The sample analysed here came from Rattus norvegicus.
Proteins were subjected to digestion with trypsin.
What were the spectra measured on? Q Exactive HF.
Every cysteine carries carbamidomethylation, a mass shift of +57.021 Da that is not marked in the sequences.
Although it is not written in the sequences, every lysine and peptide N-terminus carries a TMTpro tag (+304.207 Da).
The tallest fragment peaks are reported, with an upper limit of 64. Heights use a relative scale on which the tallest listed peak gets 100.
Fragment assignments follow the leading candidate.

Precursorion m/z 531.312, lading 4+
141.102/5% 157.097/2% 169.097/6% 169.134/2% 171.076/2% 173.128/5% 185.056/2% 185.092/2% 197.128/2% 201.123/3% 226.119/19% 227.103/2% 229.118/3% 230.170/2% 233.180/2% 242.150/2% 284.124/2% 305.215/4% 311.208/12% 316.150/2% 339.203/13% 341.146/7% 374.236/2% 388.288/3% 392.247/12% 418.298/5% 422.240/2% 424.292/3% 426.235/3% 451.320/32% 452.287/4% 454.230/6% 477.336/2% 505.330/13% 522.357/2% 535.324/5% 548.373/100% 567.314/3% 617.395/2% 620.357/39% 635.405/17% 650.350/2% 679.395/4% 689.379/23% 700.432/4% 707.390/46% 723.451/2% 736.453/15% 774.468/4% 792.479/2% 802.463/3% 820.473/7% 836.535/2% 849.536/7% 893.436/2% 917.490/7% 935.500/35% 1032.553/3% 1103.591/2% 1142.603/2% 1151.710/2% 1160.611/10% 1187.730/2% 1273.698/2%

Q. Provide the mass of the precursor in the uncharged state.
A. (m/z − 1.00728) × 4 = 2121.219 Da.

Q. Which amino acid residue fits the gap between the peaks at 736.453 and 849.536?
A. They sit 113.083 apart, and that matches leucine or isoleucine (L/I) (residue mass 113.084).

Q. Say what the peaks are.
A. 451.320 -> y1, 548.373 -> y2, 635.405 -> y3, 736.453 -> y4, 849.536 -> y5, 1187.730 -> y9, 392.247 -> b1, 505.330 -> b2, 620.357 -> b3, 707.390 -> b4, 820.473 -> b5, 935.500 -> b6, 1032.553 -> b7, 1103.591 -> b8, 1160.611 -> b9, 1273.698 -> b10, 617.395 -> y3-H2O, 689.379 -> b4-H2O, 802.463 -> b5-H2O, 917.490 -> b6-H2O, 1142.603 -> b9-H2O, 477.336 -> a2, 679.395 -> a4, 792.479 -> a5, 141.102 -> internal PA-CO, 157.097 -> internal SP-CO, 169.097 -> internal PA, 173.128 -> internal SL-CO, 185.092 -> internal SP, 201.123 -> internal SL, 226.119 -> internal PAG, 229.118 -> internal LD, 242.150 -> internal AGL, 284.124 -> internal DPA, 316.150 -> internal LDS, 339.203 -> internal PAGL, 341.146 -> internal DPAG, 452.287 -> internal PAGLL, 305.215 -> cleaved tag

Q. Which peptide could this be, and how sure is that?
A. {"SLDSLDPAGLLTSPK": 0.99}

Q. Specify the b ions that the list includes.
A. b1, b2, b3, b4, b5, b6, b7, b8, b9 and b10.